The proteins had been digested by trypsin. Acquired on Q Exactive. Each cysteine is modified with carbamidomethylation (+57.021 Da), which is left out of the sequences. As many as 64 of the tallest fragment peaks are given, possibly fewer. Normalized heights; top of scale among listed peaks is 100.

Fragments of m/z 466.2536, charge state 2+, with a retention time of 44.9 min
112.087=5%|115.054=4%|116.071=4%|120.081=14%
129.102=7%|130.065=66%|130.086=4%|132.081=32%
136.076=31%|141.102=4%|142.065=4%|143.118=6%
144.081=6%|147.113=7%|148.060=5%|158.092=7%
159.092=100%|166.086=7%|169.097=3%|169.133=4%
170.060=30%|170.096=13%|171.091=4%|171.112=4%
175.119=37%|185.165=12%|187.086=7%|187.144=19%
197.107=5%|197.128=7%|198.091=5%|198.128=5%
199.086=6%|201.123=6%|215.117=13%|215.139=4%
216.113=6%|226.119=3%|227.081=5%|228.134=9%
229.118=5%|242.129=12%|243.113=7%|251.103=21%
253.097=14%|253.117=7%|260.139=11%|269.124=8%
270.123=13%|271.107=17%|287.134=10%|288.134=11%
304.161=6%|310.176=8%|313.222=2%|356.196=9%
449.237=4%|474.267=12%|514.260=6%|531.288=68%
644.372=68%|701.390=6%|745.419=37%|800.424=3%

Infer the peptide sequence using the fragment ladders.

Precursor (2+) at m/z 466.2536: neutral mass 930.493 Da.

y ions, from the C-terminus, starting at water plus a proton (19.018):
y1 175.119: +156.101 = R
y2 304.161: +129.042 = E
y4 474.267: +170.106 = a mass that would fit A + V, or G + L/I
y5 531.288: +57.021 = G
y6 644.372: +113.084 = L/I
y7 745.419: +101.047 = T
What is left from the last y ion to MH+: 186.08 = W

Result: WTLG(170.106 Da)ER, incomplete where a mass is shown. Leu and Ile weigh the same, so both are written L.

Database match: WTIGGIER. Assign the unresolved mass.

Gap 170.106 -> GI (170.106)
The whole peptide comes to 930.492 Da, against 930.493 measured.

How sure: firm
Marked peaks:
| m/z | ion |
|---|---|
| 175.119 | y1 |
| 304.161 | y2 |
| 474.267 | y4 |
| 531.288 | y5 |
| 644.372 | y6 |
| 745.419 | y7 |
| 288.134 | b2 |
| 158.092 | y1-NH3 |
| 287.134 | y2-NH3 |
| 514.260 | y5-NH3 |
| 270.123 | b2-H2O |
| 260.139 | a2 |
| 143.118 | internal-IG-CO |
| 171.112 | internal-IG |
| 187.144 | internal-TI-CO |
| 197.128 | internal-TI-H2O |
| 215.139 | internal-TI |
| 228.134 | internal-IGG |
| 112.087 | Imm-R-NH3 |
| 159.092 | Imm-W |